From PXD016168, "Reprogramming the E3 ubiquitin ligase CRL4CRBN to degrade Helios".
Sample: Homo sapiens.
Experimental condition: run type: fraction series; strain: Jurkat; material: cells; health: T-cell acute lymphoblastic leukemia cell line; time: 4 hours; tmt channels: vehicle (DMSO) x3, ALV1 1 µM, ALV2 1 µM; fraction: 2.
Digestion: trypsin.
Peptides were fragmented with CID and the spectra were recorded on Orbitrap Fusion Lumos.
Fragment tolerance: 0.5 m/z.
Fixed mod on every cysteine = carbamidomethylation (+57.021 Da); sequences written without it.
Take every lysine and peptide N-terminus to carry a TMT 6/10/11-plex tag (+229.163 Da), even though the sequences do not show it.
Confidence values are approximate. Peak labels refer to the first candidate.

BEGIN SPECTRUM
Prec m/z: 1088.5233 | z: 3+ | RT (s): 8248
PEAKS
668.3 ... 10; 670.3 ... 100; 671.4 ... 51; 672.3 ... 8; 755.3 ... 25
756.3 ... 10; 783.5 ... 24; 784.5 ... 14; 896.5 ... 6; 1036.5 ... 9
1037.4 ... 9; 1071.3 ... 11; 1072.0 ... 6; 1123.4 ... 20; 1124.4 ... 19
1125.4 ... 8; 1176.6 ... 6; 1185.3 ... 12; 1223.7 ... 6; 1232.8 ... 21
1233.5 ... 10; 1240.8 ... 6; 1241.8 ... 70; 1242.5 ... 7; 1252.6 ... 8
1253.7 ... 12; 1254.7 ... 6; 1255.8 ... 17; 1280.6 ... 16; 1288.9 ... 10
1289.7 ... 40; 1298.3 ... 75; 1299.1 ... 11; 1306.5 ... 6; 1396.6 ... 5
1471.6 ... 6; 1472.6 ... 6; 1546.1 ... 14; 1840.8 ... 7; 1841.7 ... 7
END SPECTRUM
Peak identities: 670.3 (y6), 783.5 (y7), 896.5 (y8), 1252.6 (y11), 1071.3 (y19^2), 668.3 (b3), 755.3 (b4), 1036.5 (b7), 1123.4 (b8), 1289.7 (y24-18^2), 671.4 (y6 iso1), 756.3 (b4 iso1), 784.5 (y7 iso1)
Putative peptide: CYDSPPSSPEM(+15.99)NNSSINNQLLPVDAIR
Assignment confidence: good
PTMs: oxidation on M11; Formula: C134[13C]4H220N37[15N]O49S2; Calculated mass: 3262.5437 Da; Error: +1.3 ppm; Cleavages seen: 8 of 26; From protein: Protein PALS2 (PALS2, Q9NZW5); Protein positions: 103-129; Observed mass: 3262.548 Da